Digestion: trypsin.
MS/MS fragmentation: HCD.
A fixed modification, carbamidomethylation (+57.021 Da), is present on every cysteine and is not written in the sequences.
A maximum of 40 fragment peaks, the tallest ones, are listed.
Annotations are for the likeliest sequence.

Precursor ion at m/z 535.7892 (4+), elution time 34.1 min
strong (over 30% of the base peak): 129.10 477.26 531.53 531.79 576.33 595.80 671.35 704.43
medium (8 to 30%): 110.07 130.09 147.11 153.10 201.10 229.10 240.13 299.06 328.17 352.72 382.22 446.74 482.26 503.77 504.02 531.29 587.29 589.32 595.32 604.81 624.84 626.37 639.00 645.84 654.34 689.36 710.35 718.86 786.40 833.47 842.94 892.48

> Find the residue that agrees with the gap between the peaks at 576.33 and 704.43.
The interval measures 128.10 and matches lysine (K), residue mass 128.09.

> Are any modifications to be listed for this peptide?
Negative.

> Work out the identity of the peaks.
129.10	y(1)-H2O
576.33	y(6)
671.35	y(20)+++
477.26	y(5)
531.53	precursor-NH3++++
531.79	precursor-NH3++++ isotope
595.80	b(12)-H2O++
704.43	y(7)
624.84	y(13)++
229.10	int(PM)
833.47	y(8)
147.11	y(1)
110.07	immonium H
689.36	y(14)++
604.81	b(12)++
130.09	y(1)-NH3
786.40	y(16)++
842.94	y(17)++
446.74	b(8)++
328.17	int(PMV)
201.10	int(PM-CO)
626.37	b(6)
382.22	b(7)++
589.32	y(12)++
639.00	y(19)+++
718.86	b(14)++
503.77	y(20)++++
504.02	y(20)++++ isotope
352.72	y(7)++
710.35	b(14)-NH3++
654.34	b(13)++
595.32	y(18)+++
531.29	precursor-H2O++++
482.26	b(9)++

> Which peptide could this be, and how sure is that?
KPMVLGHEASGTVEKVGSSVK, near certain, 99%